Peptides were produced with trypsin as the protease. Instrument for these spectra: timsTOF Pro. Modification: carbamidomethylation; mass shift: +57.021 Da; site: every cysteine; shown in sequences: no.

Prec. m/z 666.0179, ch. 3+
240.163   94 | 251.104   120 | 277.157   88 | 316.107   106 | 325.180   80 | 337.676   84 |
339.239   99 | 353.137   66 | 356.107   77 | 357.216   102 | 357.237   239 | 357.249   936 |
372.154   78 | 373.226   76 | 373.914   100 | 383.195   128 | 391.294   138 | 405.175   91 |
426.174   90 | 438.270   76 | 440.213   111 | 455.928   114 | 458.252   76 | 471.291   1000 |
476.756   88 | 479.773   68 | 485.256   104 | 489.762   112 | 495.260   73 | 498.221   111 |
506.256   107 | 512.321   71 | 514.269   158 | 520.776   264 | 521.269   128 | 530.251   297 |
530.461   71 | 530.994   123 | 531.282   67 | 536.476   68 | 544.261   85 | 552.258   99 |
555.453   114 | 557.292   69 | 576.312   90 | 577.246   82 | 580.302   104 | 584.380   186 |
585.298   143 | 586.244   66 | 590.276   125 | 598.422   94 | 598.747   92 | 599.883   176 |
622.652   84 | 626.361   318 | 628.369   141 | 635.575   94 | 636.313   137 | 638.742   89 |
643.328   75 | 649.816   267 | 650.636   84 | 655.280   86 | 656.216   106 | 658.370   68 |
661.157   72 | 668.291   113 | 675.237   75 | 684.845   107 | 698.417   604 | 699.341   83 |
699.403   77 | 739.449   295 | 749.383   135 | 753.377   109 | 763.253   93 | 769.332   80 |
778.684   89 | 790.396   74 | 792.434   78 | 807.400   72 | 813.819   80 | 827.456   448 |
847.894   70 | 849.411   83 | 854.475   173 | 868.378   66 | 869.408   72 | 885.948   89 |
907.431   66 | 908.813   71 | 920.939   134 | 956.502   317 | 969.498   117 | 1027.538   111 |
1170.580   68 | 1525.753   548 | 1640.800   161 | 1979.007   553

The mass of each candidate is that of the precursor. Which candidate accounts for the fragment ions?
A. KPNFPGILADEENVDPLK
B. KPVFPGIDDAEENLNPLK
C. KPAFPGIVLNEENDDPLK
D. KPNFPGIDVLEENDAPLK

B, that is, KPVFPGIDDAEENLNPLK.

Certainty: almost certain, 99%
Peak annotations: y3 (357.249), y4 (471.291), y5 (584.380), y6 (698.417), y7 (827.456), y8 (956.502), y9 (1027.538), y9(2+) (514.269), y16(2+) (885.948), b6 (626.361), b7 (739.449), b8 (854.475), b9 (969.498), b9(2+) (485.256), b10(2+) (520.776), b11(2+) (585.298), b12(2+) (649.816), b14 (1525.753), y3-18 (339.239), internal LNPL (438.270), internal PGIDD (498.221)